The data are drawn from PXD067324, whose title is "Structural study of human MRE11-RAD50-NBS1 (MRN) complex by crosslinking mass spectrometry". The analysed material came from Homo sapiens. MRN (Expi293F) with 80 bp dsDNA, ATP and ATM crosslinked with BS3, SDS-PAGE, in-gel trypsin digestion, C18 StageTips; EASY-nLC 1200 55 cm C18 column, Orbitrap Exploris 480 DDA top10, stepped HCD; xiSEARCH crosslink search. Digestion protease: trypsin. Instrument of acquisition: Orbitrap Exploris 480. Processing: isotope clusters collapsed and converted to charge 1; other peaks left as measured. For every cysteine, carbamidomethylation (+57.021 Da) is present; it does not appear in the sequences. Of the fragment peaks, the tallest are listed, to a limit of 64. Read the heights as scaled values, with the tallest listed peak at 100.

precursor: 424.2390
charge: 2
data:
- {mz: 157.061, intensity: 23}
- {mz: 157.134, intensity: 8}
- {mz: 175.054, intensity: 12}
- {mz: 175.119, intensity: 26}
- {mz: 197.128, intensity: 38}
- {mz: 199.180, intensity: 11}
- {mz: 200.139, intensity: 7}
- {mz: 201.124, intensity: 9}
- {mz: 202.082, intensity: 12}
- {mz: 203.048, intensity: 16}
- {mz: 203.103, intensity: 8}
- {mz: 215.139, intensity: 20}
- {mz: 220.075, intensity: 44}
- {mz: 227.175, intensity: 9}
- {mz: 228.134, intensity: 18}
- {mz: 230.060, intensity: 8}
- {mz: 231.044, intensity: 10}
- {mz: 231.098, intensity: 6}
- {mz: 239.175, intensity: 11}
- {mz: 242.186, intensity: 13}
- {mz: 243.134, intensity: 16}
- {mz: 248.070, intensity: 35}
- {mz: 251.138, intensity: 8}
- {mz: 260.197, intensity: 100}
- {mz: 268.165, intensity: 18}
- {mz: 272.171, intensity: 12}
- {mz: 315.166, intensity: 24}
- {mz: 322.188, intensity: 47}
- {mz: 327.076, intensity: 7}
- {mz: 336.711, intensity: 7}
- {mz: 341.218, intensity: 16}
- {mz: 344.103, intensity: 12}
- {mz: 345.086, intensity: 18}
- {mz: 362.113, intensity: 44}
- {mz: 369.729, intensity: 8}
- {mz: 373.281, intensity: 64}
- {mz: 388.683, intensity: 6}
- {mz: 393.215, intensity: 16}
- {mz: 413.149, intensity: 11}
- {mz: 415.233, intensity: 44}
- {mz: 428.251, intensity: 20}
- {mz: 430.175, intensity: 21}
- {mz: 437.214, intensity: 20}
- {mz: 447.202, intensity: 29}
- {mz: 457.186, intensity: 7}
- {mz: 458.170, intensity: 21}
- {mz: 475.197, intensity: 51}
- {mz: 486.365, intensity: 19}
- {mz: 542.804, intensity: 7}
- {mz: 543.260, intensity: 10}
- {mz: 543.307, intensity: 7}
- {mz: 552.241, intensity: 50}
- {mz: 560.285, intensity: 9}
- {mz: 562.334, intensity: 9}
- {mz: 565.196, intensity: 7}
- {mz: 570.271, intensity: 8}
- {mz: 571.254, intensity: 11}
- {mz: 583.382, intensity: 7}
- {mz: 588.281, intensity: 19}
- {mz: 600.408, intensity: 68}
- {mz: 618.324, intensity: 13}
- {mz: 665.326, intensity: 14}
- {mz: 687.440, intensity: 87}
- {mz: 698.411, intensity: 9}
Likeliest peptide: CSNILLK
Confidence in the match: 99%
Could also be: none close
Modifications: only the fixed ones | Molecular formula: C36H66N10O11S | Theoretical neutral mass: 846.4633 Da | Precursor mass error: +0.1 ppm | Intensity explained: 62% | Backbone bonds with an ion: 5 of 6 | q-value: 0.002 | From protein: Serine-protein kinase ATM (ATM, Q13315) | Position in protein: 141-147 | Termini: one end was not made by the enzyme | Residues whose order the peaks leave open: L6-K7
Identified fragments: 199.180: int. IL-CO; 200.139: int. NI-CO; 202.082: int. SN; 220.075: a2; 227.175: int. IL; 228.134: int. NI; 230.060: b2-H2O; 242.186: y2-H2O; 248.070: b2; 260.197: y2; 315.166: int. SNI; 341.218: int. NIL; 344.103: b3-H2O; 345.086: b3-NH3; 362.113: b3; 373.281: y3; 415.233: precursor-H2O(2+); 428.251: int. SNIL; 447.202: a4; 457.186: b4-H2O; 458.170: b4-NH3; 475.197: b4; 486.365: y4; 560.285: a5; 570.271: b5-H2O; 571.254: b5-NH3; 583.382: y5-NH3; 588.281: b5; 600.408: y5; 687.440: y6